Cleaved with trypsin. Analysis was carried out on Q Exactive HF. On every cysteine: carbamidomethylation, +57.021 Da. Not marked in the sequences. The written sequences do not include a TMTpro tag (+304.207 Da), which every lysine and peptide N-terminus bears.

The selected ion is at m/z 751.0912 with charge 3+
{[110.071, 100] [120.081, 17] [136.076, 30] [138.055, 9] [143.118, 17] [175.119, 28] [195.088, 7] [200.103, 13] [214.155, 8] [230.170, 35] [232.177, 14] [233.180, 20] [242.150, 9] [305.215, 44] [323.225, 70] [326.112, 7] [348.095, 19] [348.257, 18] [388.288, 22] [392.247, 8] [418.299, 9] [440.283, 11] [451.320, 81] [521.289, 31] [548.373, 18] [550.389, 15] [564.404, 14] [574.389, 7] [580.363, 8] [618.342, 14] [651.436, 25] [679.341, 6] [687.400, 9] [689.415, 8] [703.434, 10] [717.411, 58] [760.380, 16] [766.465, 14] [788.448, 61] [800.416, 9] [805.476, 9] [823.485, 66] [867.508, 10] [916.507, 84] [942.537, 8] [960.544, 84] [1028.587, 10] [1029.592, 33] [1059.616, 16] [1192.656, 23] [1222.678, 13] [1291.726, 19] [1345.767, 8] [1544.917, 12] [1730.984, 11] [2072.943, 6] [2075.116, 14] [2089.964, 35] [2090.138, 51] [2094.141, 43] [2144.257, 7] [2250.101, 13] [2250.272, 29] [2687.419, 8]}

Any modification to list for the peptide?
None to report.

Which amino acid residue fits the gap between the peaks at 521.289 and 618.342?
The separation is 97.053, consistent with proline (P) at residue mass 97.053.

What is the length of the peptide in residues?
Its length is 15 residues.

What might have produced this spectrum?
1. SEPVAQIYVHGDSLK 99%

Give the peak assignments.
immonium H: 110.071
y6: 960.544
b6: 916.507
y1: 451.320
y5: 823.485
b5: 788.448
b4: 717.411
cleaved tag: 305.215
b7: 1029.592
b2: 521.289
immonium Y: 136.076
y3: 651.436
b8: 1192.656
b9: 1291.726
y7: 1059.616
b3: 618.342
y4: 766.465
y2: 564.404
int AQ: 200.103
y8: 1222.678
y13: 1730.984
y5-H2O: 805.476
int QI: 242.150
b1: 392.247
y6-H2O: 942.537
a4: 689.415
int QI-CO: 214.155
int HG: 195.088

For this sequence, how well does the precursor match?
Computed m/z 751.0908, giving +0.6 ppm error.